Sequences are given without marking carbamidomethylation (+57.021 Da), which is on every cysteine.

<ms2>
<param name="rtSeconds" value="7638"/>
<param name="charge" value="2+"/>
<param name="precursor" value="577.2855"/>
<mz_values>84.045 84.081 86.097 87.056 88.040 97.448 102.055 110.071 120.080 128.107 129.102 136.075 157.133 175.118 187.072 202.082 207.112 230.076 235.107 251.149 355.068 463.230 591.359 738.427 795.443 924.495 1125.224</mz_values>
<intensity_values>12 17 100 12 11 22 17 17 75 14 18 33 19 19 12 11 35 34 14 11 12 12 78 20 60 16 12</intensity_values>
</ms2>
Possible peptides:
  DNEGFGFVLR, probability 99%
Elemental formula: C52H76N14O16 | Precursor mass error: +0.1 ppm | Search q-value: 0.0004 | Protein: SH3 and multiple ankyrin repeat domains protein 2 (Shank2, Q80Z38) | Location: 254-263 | Organism: Mus musculus
Interpreted peaks:
175.118	y1
591.359	y5
738.427	y6
795.443	y7
924.495	y8
230.076	b2
88.040	a1
202.082	a2
187.072	int EG
84.045	imm(E-H2O)
86.097	imm(L/I)
87.056	imm(N)
102.055	imm(E)
120.080	imm(F)

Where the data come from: The sample material stems from Mus musculus. Sample conditions: material: whole brain lysate immunoprecipitate; treatment: control IgG IP; extract: gel plug in-gel tryptic digest. Digest: trypsin. The spectra were recorded on Q Exactive Plus.